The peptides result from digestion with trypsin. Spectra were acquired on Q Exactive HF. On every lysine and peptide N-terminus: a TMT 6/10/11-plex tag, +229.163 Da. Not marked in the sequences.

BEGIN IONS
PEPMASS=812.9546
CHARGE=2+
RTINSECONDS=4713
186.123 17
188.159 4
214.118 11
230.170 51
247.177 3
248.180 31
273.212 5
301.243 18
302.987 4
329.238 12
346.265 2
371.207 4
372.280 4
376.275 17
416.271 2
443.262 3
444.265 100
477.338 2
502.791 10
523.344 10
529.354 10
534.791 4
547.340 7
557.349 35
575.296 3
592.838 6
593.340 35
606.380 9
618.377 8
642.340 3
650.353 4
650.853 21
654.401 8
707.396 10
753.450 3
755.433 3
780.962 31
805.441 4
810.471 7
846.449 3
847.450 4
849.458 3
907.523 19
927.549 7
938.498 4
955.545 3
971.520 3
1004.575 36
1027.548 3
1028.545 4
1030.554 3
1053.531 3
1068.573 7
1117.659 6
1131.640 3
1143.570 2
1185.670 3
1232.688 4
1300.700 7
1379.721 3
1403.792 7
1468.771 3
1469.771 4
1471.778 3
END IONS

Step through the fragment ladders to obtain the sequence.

The precursor's neutral mass is 1623.895 Da, given m/z 812.9546 and charge 2+.

y series, reading in from the C-terminus, initial value water plus a proton (19.018):
y1 376.275: +357.257 = K(+229.16)
y2 523.344: +147.069 = F
y(n) 971.520: +448.176 = an open gap
y(n) 1068.573: +97.053 = P
Intact peptide (MH+) less the final y ion: 556.33 = an open gap

Stepping through the b ions from the N-terminus, beginning from a proton (1.007):
b1 329.238: +328.231 = V with the terminal +229.16
b2 444.265: +115.027 = D
b3 557.349: +113.084 = L/I
b4 654.401: +97.052 = P
b(n) 955.545: +301.144 = an open gap
Delta (MH+ - H2O - last b): 651.35 = an open gap

Joining the ladders at b 955.545 and y 523.344: 147.02 = M(+15.99)

The steps fix VDLP{301.144}M[Oxidation]FK, where a mass stands for residues that they leave open. Read L as L or I.

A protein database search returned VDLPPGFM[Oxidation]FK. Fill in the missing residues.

- PGF: calculated 301.143, observed 301.144
The peptide's calculated mass is 1623.910 Da.

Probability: 99%
Marked peaks: 376.28 y1 | 523.34 y2 | 971.52 y6 | 1068.57 y7 | 534.79 y7^2 | 329.24 b1 | 444.27 b2 | 557.35 b3 | 654.40 b4 | 955.55 b7 | 606.38 y3-CH4SO | 753.45 y4-CH4SO | 810.47 y5-CH4SO | 907.52 y6-CH4SO | 1004.58 y7-CH4SO | 502.79 y7-CH4SO^2 | 1117.66 y8-CH4SO | 1232.69 y9-CH4SO | 301.24 a1 | 416.27 a2 | 529.35 a3 | 927.55 a7 | 780.96 precursor-CH4SO^2 | 230.17 cleaved tag